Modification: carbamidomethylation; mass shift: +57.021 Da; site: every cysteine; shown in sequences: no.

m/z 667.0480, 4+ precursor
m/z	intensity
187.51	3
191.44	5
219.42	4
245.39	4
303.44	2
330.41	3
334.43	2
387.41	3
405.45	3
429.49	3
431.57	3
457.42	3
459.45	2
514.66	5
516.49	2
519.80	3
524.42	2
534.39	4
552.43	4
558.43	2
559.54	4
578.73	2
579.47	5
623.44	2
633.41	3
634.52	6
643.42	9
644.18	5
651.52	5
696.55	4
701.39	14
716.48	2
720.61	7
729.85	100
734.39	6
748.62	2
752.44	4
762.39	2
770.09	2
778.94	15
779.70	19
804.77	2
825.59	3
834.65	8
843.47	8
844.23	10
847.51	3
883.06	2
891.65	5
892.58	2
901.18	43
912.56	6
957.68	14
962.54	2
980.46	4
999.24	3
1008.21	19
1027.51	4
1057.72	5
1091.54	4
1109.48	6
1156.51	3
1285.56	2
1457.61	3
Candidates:
1) SMEGFVTLDEVGDEEDSEHQKQR [confident]
Modified residues: none | Formula: C109H169N31O45S | Calculated mass: 2664.1610 Da | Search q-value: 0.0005 | Protein match: Matrin-3 isoform X1 (MATR3, A0A6J0T8A5) | Protein positions: 719-741 | Observed mass: 2664.163 Da | Residues the ladder does not order: S1-F5, G12-D13, Q20-R23
Assigned peaks: 552.43 b5 | 559.54 y4 | 643.42 y10^2 | 651.52 b6 | 696.55 y5 | 734.39 b7-H2O | 752.44 b7 | 778.94 y13^2 | 825.59 y6 | 834.65 y14-H2O^2 | 843.47 y14^2 | 847.51 b8-H2O | 901.18 y15^2 | 912.56 y7 | 957.68 y16^2 | 962.54 b9-H2O | 980.46 b9 | 1008.21 y17^2 | 1027.51 y8 | 1057.72 y18^2 | 1091.54 b10-H2O | 1109.48 b10 | 1156.51 y9 | 1285.56 y10 | 1457.61 y12

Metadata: The origin of the sample is Pogona vitticeps. The study profiles transcriptome and proteome changes across the hibernation season in a reptile, the central bearded dragon. Brain, heart and skeletal muscle were taken from three male animals per time point; proteomics compared late hibernation with 2 months post-arousal using label-free quantification. Digestion protease: trypsin. Measured on Orbitrap Fusion Lumos. Low-resolution MS/MS; allow 0.5 m/z on fragment masses.